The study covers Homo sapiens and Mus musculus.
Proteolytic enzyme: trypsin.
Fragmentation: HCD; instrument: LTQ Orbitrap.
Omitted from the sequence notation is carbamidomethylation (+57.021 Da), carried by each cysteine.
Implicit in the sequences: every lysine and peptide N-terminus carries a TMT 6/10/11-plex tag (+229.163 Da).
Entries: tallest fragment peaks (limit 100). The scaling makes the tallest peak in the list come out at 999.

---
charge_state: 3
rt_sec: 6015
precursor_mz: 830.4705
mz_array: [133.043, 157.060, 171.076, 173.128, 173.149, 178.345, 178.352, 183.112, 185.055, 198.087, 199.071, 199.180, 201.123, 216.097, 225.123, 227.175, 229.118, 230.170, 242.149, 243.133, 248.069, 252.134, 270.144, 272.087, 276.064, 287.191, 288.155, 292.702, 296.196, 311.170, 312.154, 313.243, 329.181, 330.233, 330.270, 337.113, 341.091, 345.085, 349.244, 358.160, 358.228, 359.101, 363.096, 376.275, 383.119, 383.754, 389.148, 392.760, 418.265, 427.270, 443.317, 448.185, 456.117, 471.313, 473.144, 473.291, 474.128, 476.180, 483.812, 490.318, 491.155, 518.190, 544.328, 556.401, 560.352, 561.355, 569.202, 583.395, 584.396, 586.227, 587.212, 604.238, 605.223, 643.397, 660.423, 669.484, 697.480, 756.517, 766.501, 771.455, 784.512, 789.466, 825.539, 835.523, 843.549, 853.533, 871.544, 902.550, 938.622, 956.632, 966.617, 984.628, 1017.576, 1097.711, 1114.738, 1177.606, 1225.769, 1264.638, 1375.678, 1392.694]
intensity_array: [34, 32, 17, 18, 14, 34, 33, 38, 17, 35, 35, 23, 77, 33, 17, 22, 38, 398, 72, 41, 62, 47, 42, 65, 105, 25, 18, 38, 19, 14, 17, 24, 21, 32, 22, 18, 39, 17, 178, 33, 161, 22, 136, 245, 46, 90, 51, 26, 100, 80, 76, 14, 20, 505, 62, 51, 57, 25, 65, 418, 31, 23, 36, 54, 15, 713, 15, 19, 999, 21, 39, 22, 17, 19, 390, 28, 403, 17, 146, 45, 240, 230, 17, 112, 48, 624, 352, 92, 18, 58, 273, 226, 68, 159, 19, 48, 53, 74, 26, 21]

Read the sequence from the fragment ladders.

Precursor neutral mass is 2488.390 Da (m/z 830.4705, charge state 3+).

y ions in order from the C-terminus, measured from water plus a proton (19.018):
y1 376.275: +357.257 = K(+229.16)
y2 490.318: +114.043 = N
y3 561.355: +71.037 = A
y4 660.423: +99.068 = V
y5 789.466: +129.043 = E
y6 902.550: +113.084 = L/I
y7 1017.576: +115.026 = D
y8 1177.606: +160.030 = C(+57.02)
y9 1264.638: +87.032 = S
y10 1392.694: +128.056 = Q
How far from the last y ion to MH+? 1096.70 = residues left unassigned

Starting from a proton (1.007), the b series reads from the N-terminus:
b1 287.191: +286.184 = G with the terminal +229.16
b2 358.228: +71.037 = A
b3 471.313: +113.085 = L/I
b4 584.396: +113.083 = L/I
b5 697.480: +113.084 = L/I
b6 784.512: +87.032 = S
b7 871.544: +87.032 = S
b8 984.628: +113.084 = L/I
b9 1097.711: +113.083 = L/I
b10 1225.769: +128.058 = Q

Match: GAIILSSLLQSCDLEVANK, calculated mass 2488.398 Da. Telling L from I takes more than these masses.

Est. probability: 99%
Explained peaks: 133.043 (imm. C(cam)), 173.128 (int(LS-CO)), 183.112 (int(LS-H2O)), 198.087 (int(QS-H2O)), 199.180 (int(II-CO)), 201.123 (int(LS)), 216.097 (int(QS)), 225.123 (int(LE-H2O)), 227.175 (int(II)), 229.118 (int(DL)), 230.170 (cleaved tag), 242.149 (int(LQ)), 243.133 (int(LE)), 248.069 (int(SC)), 270.144 (int(LSS-H2O)), 276.064 (int(CD)), 287.191 (b1), 288.155 (int(LSS)), 311.170 (int(LQS-H2O)), 329.181 (int(LQS)), 330.233 (a2), 345.085 (int(SCD-H2O)), 358.160 (int(DLE)), 358.228 (b2), 363.096 (int(SCD)), 376.275 (y1), 389.148 (int(CDL)), 443.317 (a3), 471.313 (b3), 473.291 (y2-NH3), 476.180 (int(SCDL)), 490.318 (y2), 491.155 (int(QSCD)), 518.190 (int(CDLE)), 544.328 (y3-NH3), 556.401 (a4), 561.355 (y3), 584.396 (b4), 643.397 (y4-NH3), 660.423 (y4), 669.484 (a5), 697.480 (b5), 756.517 (a6), 766.501 (b6-H2O), 771.455 (y5-H2O), 784.512 (b6), 789.466 (y5), 843.549 (a7), 853.533 (b7-H2O), 871.544 (b7), 902.550 (y6), 956.632 (a8), 966.617 (b8-H2O), 984.628 (b8), 1017.576 (y7), 1097.711 (b9), 1177.606 (y8), 1225.769 (b10), 1264.638 (y9), 1375.678 (y10-NH3), 1392.694 (y10)